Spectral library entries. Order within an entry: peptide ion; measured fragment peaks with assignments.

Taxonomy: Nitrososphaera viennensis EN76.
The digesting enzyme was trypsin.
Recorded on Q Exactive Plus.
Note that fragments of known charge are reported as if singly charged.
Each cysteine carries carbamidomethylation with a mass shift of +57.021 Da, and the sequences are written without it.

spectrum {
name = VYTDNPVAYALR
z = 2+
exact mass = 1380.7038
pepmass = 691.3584
peak_mz	norm. int.	Ion
101.071	65
104.053	29
120.081	26
129.102	98
136.076	741	imm Y
147.113	32
169.097	105
169.133	53
175.119	130	y1
200.139	30
204.134	72
217.081	83	internal TD
235.144	760	a2
237.122	23	internal YT-CO
260.106	113
263.139	313	b2
265.118	24	internal YT
288.202	30	y2
319.161	70
331.124	53	internal TDN
359.240	110	y3
364.185	60	b3
380.145	19	internal YTD
395.234	60	y7²⁺
432.245	101
435.230	20
522.305	144	y4
548.238	32
558.217	19
576.225	26	b5-NH3
593.340	290	y5
789.463	1000	y7
903.508	301	y8
905.473	46
979.970	22
1004.542	21
1018.532	231	y9
1029.494	19
1119.578	670	y10
1302.707	21
}
Reliability: 99%